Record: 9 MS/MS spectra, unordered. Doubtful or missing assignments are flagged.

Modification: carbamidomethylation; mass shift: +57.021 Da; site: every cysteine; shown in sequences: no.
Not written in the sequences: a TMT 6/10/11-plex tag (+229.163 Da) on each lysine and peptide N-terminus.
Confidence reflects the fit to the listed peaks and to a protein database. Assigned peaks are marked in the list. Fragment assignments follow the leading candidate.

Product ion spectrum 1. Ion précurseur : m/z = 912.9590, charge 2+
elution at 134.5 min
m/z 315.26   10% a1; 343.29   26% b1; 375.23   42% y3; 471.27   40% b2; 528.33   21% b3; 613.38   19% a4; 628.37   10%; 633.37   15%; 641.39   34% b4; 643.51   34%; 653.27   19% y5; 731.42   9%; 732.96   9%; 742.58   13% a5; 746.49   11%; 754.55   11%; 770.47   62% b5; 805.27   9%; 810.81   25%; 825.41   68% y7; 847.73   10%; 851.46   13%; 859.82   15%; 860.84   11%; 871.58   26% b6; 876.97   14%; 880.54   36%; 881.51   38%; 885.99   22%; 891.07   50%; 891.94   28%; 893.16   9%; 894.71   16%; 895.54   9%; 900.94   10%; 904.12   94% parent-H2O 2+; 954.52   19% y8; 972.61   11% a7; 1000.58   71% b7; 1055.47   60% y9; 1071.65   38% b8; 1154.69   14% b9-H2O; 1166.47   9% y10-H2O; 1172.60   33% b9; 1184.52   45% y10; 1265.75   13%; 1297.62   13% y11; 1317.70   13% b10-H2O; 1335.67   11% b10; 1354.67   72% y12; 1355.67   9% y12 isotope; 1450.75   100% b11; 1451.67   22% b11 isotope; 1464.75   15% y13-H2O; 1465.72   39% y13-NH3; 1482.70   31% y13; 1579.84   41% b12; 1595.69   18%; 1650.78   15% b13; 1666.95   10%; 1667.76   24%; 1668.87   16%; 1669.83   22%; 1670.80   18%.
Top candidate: LQGLETEATYDEAR
How sure: 99%
PTMs: only the fixed ones
Elemental formula: C75[13C]4H126N19[15N]O29
Mass error: -3.8 ppm
Bonds covered: 13 of 13
Stretches of unproven order: none

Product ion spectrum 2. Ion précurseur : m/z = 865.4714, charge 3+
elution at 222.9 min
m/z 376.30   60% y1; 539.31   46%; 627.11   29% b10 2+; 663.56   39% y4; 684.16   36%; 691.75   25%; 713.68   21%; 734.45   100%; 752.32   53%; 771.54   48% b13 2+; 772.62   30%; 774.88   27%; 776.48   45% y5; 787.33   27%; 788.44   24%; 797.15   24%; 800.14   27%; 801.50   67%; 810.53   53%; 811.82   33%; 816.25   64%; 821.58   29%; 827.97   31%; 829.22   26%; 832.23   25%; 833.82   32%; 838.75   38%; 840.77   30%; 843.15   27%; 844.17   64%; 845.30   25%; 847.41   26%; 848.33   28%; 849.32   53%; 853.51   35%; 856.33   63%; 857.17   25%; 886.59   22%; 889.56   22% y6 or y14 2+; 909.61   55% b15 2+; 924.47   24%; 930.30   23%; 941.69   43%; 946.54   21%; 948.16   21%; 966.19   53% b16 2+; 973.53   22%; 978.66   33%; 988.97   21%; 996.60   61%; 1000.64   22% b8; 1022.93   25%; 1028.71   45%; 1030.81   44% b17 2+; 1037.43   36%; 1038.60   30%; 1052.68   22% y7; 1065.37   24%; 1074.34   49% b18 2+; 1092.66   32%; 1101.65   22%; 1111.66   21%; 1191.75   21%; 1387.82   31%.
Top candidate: AGTLIMALHDSSDYLLESAK isolated at M+1
How sure: 99%
PTMs: only the fixed ones
Elemental formula: C109[13C]8H191N25[15N]2O36S
Bonds covered: 8 of 19
Stretches of unproven order: A1-L8, H9-D10, S11-D13, Y14-L15

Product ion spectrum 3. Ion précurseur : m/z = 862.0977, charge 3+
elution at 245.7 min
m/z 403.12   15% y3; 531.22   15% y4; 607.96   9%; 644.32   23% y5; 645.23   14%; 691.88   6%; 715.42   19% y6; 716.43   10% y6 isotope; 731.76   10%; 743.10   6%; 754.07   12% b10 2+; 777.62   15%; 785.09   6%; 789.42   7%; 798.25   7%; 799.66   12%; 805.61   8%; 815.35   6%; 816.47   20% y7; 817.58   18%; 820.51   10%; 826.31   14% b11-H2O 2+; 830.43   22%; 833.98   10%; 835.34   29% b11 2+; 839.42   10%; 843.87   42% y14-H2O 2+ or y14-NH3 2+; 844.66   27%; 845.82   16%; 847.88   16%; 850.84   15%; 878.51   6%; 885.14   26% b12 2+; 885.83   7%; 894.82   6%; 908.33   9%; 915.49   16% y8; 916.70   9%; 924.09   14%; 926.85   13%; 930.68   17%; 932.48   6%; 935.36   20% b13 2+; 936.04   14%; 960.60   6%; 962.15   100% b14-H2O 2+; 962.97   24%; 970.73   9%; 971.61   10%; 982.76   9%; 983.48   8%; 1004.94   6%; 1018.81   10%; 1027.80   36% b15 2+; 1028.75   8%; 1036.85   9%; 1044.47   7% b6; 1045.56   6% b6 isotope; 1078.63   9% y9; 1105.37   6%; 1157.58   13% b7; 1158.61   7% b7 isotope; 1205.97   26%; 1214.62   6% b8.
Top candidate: M(ox)DFELYLGYEYVTALQN(deam)LR
How sure: 75%
Not ruled out: M(ox)DFELYLGYEYVTALQ(deam)NLR (20%)
The peaks do not settle the modification site.

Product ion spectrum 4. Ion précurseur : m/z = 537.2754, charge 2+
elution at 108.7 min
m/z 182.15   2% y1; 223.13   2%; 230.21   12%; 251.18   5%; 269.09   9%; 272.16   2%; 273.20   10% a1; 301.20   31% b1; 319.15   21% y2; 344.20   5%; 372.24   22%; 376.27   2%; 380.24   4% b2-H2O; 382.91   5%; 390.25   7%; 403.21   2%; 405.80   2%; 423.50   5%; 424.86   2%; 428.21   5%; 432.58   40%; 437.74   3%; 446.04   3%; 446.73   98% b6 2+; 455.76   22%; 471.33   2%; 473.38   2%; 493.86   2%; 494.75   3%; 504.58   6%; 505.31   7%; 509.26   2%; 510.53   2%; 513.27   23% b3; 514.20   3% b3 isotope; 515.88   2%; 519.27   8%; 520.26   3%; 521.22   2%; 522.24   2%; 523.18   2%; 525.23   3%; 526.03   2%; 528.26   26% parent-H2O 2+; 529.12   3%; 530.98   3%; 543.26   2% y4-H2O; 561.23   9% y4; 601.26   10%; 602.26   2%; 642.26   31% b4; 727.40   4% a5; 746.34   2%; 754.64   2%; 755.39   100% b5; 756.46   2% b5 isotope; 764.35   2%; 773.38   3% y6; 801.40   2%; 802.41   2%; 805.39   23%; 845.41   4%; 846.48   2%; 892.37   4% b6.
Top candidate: APDELHY
How sure: 95%
PTMs: only the fixed ones
Elemental formula: C46[13C]4H73N10[15N]O15
Mass error: -2.8 ppm
Bonds covered: 5 of 6
Stretches of unproven order: P2-D3

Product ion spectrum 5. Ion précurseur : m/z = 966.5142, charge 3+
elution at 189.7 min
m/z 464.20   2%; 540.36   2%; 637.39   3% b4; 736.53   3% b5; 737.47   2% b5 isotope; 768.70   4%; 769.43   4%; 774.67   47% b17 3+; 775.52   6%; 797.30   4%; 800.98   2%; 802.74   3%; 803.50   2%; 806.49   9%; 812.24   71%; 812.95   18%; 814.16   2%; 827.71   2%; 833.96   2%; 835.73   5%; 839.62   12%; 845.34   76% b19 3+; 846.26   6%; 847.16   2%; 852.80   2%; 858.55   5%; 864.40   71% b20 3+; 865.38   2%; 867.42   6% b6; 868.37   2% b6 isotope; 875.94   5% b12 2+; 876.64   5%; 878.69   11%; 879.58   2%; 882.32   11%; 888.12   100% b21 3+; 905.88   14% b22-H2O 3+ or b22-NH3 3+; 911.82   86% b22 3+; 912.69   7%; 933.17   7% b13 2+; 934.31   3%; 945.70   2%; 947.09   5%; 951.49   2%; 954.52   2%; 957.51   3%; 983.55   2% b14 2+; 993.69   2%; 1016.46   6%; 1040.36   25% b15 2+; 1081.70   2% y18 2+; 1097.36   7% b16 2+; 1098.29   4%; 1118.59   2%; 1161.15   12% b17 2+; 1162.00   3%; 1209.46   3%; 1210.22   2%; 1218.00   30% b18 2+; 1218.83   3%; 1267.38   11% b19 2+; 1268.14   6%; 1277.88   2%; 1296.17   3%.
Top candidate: NHGVVMPDANKENTLNQLVGAAF
How sure: 90%
PTMs: only the fixed ones
Elemental formula: C121[13C]8H207N33[15N]2O38S
Mass error: -2.2 ppm
Bonds covered: 14 of 22
Stretches of unproven order: N1-V4, P7-E12

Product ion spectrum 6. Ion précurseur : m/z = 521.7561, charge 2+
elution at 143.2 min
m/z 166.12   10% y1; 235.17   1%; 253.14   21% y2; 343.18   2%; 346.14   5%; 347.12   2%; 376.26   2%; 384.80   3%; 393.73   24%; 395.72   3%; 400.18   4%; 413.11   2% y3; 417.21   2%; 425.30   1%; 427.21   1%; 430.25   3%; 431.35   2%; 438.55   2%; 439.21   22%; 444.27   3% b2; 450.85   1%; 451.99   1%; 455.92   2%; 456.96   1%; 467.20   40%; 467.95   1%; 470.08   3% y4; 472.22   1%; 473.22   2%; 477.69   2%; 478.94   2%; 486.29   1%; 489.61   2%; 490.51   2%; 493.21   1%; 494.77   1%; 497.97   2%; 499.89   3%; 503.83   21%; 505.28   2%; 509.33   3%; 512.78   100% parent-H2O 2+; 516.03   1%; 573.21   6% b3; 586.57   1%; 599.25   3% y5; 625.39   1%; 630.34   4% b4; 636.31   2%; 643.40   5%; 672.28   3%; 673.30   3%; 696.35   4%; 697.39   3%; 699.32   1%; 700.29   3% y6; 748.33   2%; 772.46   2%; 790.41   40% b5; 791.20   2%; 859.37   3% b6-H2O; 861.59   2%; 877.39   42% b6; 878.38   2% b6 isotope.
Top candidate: LTEGCSF
How sure: 99%
PTMs: only the fixed ones
Elemental formula: C42[13C]4H72N9[15N]O15S
Mass error: -2.6 ppm
Bonds covered: 6 of 6
Stretches of unproven order: none

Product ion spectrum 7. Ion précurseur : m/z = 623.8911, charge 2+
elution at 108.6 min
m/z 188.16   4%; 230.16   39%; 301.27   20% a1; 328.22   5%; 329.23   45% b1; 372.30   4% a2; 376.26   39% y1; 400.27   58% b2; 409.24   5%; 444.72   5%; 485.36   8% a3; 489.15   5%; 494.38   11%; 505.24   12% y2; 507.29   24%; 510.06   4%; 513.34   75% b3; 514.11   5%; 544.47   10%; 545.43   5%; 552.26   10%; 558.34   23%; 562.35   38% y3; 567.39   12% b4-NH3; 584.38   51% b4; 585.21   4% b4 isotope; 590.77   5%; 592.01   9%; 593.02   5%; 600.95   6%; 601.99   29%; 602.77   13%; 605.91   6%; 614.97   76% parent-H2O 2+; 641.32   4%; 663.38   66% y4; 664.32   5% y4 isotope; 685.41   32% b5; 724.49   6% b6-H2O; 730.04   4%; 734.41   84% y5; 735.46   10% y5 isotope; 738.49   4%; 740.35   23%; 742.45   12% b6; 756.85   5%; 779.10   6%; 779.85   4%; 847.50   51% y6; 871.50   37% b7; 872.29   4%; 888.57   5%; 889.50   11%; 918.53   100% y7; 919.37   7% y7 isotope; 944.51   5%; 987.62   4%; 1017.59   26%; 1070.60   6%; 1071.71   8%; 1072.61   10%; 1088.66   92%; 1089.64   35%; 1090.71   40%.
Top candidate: VALATGEK
How sure: 99%
PTMs: only the fixed ones
Elemental formula: C50[13C]8H101N11[15N]2O16
Mass error: -1.8 ppm
Bonds covered: 7 of 7
Stretches of unproven order: none

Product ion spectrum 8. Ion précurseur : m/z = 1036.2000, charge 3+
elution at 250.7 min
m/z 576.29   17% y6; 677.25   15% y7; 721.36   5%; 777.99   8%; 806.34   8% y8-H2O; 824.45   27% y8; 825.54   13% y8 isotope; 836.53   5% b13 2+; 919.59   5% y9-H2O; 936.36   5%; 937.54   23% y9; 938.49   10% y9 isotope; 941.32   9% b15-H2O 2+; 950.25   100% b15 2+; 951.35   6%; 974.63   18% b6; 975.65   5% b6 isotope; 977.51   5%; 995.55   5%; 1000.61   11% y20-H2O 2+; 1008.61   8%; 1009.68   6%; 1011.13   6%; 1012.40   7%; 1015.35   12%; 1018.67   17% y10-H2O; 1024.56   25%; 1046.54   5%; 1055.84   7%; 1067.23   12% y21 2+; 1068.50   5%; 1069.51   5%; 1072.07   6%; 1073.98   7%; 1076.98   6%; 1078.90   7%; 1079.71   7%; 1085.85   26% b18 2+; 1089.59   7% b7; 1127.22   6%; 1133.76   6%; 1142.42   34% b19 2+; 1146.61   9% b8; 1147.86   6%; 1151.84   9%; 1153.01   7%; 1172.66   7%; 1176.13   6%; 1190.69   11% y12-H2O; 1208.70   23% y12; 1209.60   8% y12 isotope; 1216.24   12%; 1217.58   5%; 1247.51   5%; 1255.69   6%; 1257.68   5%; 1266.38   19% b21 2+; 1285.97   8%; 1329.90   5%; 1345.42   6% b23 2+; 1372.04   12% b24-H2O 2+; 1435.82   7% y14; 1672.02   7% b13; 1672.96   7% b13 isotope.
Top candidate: LFENQLN(deam)GPESIVNIGDVLFTGTADGR
How sure: 85%
PTMs: deamidation on N7
Elemental formula: C134[13C]4H217N34[15N]O46
Mass error: -1.3 ppm
Bonds covered: 10 of 26
Stretches of unproven order: L1-L6, P9-V13, N14-I15, G16-V18, G22-T23, A24-R27

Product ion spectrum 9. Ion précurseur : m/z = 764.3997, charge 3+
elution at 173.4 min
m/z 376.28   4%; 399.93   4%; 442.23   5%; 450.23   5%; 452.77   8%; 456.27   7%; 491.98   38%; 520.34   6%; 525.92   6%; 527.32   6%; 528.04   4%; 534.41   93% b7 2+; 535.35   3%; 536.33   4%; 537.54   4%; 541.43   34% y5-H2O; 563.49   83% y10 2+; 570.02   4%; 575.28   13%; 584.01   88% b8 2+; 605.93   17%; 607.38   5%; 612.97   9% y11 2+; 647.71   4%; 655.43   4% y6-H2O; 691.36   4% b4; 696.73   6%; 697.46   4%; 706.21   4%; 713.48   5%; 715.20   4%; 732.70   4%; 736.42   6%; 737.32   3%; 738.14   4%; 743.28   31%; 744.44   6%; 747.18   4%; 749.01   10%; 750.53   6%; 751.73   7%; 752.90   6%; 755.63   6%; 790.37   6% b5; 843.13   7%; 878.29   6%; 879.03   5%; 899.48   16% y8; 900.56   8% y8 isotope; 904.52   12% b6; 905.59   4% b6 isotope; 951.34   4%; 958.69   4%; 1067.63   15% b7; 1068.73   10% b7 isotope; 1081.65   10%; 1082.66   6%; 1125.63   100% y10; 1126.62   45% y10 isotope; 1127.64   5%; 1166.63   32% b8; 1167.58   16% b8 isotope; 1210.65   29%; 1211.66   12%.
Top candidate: LTSCVNYVPEPENSALLR
How sure: 90%
PTMs: only the fixed ones
Elemental formula: C97[13C]4H164N25[15N]O32S
Mass error: -2.5 ppm
Bonds covered: 6 of 17
Stretches of unproven order: L1-C4, P9-E10, P11-R18

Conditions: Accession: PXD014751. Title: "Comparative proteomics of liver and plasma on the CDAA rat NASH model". organism=Rattus norvegicus. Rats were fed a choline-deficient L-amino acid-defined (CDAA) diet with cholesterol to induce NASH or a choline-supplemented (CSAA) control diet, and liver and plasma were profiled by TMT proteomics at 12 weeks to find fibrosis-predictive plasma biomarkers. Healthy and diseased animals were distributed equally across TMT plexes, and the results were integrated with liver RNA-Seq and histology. Cleaved with trypsin. Fragmentation by CID; spectra measured on Orbitrap Fusion Lumos. MS2 resolution: low (0.5 m/z tolerance).